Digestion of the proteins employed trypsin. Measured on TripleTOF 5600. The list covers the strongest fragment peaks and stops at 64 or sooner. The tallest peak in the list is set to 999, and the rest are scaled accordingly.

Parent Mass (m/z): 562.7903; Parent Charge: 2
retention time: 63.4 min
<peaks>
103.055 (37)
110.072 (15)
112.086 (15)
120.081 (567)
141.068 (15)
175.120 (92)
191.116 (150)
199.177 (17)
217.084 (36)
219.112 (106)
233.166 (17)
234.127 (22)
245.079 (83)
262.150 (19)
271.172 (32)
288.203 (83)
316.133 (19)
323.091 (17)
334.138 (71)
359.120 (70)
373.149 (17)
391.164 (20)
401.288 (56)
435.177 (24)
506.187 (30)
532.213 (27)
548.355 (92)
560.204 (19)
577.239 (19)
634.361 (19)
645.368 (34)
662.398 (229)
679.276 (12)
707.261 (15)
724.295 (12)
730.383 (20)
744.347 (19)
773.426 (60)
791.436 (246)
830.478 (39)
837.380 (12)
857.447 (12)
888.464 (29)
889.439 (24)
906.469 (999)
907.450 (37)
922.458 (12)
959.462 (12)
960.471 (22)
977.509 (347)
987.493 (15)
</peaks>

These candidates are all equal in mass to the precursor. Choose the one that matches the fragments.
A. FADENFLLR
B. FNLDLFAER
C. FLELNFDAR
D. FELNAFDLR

A = FADENFLLR. How many b and y ions does each candidate match? 12 for A, 2 for B, 2 for C and 4 for D.

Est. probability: 99%
Annotation:
imm(R-NH3): 112.086
imm(F): 120.081
y_1: 175.120
a_2: 191.116
int. DE-CO: 217.084
b_2: 219.112
int. DE: 245.079
y_2-NH3: 271.172
y_2: 288.203
b_3-H2O: 316.133
b_3: 334.138
int. DEN: 359.120
int. ENF-H2O: 373.149
int. ENF: 391.164
y_3: 401.288
int. DENF: 506.187
y_4: 548.355
b_5-NH3: 560.204
y_5-NH3: 645.368
y_5: 662.398
b_6-NH3: 707.261
b_6: 724.295
y_6-H2O: 773.426
y_6: 791.436
b_7: 837.380
y_7-H2O: 888.464
y_7-NH3: 889.439
y_7: 906.469
y_8-NH3: 960.471
y_8: 977.509